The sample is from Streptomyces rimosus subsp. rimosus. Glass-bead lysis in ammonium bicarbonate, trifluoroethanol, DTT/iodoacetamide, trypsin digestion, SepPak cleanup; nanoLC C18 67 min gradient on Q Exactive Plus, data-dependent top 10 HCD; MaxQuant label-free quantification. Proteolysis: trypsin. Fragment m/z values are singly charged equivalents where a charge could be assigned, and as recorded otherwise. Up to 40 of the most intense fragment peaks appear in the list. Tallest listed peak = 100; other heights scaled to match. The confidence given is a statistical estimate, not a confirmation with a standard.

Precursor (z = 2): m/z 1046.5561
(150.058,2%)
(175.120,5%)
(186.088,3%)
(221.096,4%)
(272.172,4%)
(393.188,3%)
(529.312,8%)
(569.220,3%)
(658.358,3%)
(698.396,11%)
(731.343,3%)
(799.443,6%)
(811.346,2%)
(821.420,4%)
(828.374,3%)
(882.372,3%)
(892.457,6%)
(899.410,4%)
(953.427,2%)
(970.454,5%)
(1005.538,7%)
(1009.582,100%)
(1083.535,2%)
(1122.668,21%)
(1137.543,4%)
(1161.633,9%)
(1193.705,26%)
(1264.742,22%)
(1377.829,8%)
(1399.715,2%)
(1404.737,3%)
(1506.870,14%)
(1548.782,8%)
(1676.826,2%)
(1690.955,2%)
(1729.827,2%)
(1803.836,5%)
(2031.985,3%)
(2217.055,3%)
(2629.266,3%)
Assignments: y1 +R at 175.120; y6 at 698.396; y7 +T at 799.443; y9 +PI at 1009.582; y10 +L at 1122.668; y11 +A at 1193.705; y12 +A at 1264.742; y13 +L at 1377.829; y14 +E at 1506.870; b2 +AN at 186.088; b8 at 828.374; b9 +A at 899.410; b10 +A at 970.454; b11 +L at 1083.535; b6-NH3 at 569.220; b8-NH3 at 811.346; b10-NH3 at 953.427
Top candidate: ANEDGVELAALPITPQQVAR
Probability: 0.99
Close rivals: none in contention
Modified residues: none
Molecular formula: C90H150N26O31
Theoretical neutral mass: 2091.0960 Da
Organism: Streptomyces rimosus
Precursor neutral mass: 2091.098 Da